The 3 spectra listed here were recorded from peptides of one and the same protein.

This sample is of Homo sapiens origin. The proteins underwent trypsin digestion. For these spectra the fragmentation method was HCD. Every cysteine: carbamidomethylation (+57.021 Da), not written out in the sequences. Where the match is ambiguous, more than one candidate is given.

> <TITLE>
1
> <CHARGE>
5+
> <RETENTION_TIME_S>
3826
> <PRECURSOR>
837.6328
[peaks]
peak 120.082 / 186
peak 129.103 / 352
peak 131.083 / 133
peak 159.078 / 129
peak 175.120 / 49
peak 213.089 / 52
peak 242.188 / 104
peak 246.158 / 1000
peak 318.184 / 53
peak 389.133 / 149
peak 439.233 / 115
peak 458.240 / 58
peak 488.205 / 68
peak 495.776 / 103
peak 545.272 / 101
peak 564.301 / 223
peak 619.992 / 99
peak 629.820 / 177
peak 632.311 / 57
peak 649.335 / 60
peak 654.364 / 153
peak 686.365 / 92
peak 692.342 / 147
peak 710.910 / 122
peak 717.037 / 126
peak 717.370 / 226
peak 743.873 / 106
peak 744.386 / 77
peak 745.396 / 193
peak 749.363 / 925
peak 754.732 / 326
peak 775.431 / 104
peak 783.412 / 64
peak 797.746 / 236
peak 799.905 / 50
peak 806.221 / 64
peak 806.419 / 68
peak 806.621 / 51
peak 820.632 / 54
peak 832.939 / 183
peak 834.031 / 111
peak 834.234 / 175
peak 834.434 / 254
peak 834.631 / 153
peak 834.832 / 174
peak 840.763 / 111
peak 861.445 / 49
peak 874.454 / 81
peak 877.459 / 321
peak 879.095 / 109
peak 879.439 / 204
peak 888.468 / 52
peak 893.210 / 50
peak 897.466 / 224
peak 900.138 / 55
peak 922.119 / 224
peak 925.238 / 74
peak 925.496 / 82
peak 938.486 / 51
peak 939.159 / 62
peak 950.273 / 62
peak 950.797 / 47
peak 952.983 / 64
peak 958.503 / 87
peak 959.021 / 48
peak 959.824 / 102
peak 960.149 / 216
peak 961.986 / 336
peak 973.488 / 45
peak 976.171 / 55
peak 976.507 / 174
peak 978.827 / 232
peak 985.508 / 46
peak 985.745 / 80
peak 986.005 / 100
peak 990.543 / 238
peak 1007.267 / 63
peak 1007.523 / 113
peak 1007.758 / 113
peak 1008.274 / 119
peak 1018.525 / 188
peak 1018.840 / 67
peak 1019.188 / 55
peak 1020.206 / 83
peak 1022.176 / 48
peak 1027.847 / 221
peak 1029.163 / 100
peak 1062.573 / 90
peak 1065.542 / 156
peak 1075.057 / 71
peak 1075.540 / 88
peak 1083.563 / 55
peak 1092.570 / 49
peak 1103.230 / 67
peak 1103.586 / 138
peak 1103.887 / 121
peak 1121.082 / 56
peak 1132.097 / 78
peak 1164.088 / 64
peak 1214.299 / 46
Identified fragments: 175.12 y1 +R, 246.16 y2 +A, 458.24 y4 +PD, 545.27 y5 +S, 692.34 y6 +F, 749.36 y7 +G, 877.46 y8 +K, 439.23 y8++, 654.36 y12++, 710.91 y13++ +L, 775.43 y14++ +E, 832.94 y15++ +D, 897.47 y16++ +E, 961.99 y17++ +E, 1018.53 y18++ +I, 1164.09 y21++ +SGF, 900.14 y24+++ +KDK, 938.49 y25+++ +D, 976.17 y26+++ +L, 159.08 b2 +SA, 389.13 b4 +DD, 488.21 b5 +V, 744.39 b7 +KK, 990.54 b9 +VF, 495.78 b9++, 564.30 b10++ +H, 629.82 b11++ +M, 686.37 b12++ +L, 743.87 b13++ +D, 619.99 b16+++ +KDK, 1075.06 b19++ +SGF, 717.04 b19+++, 754.73 b20+++ +I, 797.75 b21+++ +E, 840.76 b22+++ +E, 879.10 b23+++ +D, 922.12 b24+++ +E, 959.82 b25+++ +L, 978.83 b26+++ +G, 1027.85 b27+++ +F, 1065.54 b28+++ +I, 1103.23 b29+++ +L, 888.47 y16-H2O++, 952.98 y17-H2O++, 1083.56 y19-NH3++, 131.08 a2, 834.03 prec-H2O^5, 834.23 prec-NH3^5, 213.09 internal PD, 242.19 internal LK, 318.18 internal GFI, 120.08 imm F, 717.37 b19+++ M+1, 834.43 prec-NH3^5 M+1, 834.63 prec-NH3^5 M+2, 834.83 prec-NH3^5 M+3, 976.51 y26+++ M+1
Candidate sequences:
1. SADDVKKVFHMLDKDKSGFIEEDELGFILKGFSPDAR: 0.99

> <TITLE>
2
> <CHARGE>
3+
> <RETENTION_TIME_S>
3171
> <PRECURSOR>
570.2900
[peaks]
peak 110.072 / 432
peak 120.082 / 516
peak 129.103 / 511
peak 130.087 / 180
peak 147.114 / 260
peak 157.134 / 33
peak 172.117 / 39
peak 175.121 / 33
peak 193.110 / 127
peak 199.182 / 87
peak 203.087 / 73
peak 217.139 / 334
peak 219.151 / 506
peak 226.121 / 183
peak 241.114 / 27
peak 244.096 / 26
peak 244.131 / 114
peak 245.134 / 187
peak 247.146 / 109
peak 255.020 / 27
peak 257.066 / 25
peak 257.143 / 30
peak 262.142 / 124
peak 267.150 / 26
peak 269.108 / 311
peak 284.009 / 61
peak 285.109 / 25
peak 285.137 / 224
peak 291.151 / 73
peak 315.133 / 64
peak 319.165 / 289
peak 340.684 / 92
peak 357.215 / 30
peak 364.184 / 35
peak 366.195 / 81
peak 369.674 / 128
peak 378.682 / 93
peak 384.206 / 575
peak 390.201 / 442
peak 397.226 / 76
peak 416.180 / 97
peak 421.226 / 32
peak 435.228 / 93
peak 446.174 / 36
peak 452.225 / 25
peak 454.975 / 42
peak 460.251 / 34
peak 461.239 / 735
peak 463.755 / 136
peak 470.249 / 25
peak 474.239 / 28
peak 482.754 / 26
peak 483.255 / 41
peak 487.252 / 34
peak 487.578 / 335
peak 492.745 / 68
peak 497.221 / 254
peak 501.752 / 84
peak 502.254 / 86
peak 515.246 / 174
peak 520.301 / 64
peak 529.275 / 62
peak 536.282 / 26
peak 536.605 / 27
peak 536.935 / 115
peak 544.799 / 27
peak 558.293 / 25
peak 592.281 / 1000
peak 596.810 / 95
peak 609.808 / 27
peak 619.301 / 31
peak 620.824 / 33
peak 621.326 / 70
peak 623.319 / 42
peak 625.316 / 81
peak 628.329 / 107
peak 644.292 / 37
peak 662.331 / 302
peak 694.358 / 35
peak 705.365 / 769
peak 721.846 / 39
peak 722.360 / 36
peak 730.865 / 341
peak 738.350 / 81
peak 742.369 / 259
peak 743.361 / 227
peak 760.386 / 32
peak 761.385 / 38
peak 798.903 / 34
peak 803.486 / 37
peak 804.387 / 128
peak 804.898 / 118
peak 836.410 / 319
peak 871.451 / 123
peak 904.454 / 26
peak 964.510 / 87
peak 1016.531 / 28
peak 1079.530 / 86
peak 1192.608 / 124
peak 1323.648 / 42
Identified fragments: 147.11 y1 +K, 262.14 y2 +D, 319.17 y3 +G, 390.20 y4 +A, 461.24 y5 +A, 592.28 y6 +M, 705.37 y7 +L, 836.41 y8 +M, 964.51 y9 +K, 482.75 y9++, 129.10 y1-H2O, 130.09 y1-NH3, 244.13 y2-H2O, 474.24 y9-NH3++, 364.18 b7-H2O++, 244.10 internal AGD, 315.13 internal AAGD
Candidate sequences:
1. DLSAKETKMLMAAGDK: 0.90

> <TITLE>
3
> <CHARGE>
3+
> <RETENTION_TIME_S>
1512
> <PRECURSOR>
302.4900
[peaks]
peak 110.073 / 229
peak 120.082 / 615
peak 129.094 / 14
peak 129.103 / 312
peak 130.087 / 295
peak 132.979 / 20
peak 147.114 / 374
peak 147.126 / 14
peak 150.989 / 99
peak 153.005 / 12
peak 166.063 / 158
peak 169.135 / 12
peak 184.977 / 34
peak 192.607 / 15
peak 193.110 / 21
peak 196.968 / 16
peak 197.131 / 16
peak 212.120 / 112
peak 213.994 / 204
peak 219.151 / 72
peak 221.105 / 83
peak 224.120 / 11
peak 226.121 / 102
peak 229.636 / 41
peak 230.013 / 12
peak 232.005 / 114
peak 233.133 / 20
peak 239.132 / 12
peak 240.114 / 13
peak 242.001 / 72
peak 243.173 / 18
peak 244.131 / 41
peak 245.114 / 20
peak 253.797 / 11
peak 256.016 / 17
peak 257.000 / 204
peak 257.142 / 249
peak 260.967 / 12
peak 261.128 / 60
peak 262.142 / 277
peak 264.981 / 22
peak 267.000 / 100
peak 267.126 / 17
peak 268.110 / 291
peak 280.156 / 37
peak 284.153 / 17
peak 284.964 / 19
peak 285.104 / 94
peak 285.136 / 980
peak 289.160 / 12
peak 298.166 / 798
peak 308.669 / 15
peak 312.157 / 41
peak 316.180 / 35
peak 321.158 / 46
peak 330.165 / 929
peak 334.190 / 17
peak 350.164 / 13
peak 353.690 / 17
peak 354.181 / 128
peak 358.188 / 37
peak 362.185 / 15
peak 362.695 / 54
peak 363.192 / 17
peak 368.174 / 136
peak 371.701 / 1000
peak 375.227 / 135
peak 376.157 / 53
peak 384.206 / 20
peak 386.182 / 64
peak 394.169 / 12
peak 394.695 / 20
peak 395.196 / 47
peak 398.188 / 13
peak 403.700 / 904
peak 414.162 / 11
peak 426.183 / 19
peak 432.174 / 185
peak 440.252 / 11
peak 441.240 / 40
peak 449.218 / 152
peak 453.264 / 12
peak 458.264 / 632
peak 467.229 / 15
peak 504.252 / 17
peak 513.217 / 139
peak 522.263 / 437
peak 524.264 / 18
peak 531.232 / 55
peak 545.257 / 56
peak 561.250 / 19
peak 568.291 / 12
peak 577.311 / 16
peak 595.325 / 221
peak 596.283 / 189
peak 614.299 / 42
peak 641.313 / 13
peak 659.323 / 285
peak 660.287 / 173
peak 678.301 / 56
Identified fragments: 147.11 y1 +K, 262.14 y2 +D, 375.23 y3 +L, 522.26 y4 +M[Oxidation], 659.32 y5 +H, 330.17 y5++, 403.70 y6++ +F, 384.21 b3 +VFH, 192.61 b3++, 129.10 y1-H2O, 130.09 y1-NH3, 244.13 y2-H2O, 245.11 y2-NH3, 458.26 y4-CH4SO, 504.25 y4-H2O, 595.33 y5-CH4SO, 641.31 y5-H2O, 298.17 y5-CH4SO++, 321.16 y5-H2O++, 371.70 y6-CH4SO++, 394.70 y6-H2O++, 219.15 a2, 376.16 internal M[Oxidation]LD, 398.19 internal HM[Oxidation]L, 432.17 internal FHM[Oxidation], 513.22 internal HM[Oxidation]LD, 545.26 internal FHM[Oxidation]L, 110.07 imm H, 120.08 imm F
Candidate sequences:
1. VFHM[Oxidation]LDK: 0.90

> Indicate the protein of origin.
Parvalbumin alpha (PVALB, P20472).

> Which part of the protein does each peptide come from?
SADDVKKVFHMLDKDKSGFIEEDELGFILKGFSPDAR (40-76), VFHMLDK (47-53), DLSAKETKMLMAAGDK (77-92).

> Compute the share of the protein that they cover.
Coverage: 53 of 110 residues, 48%.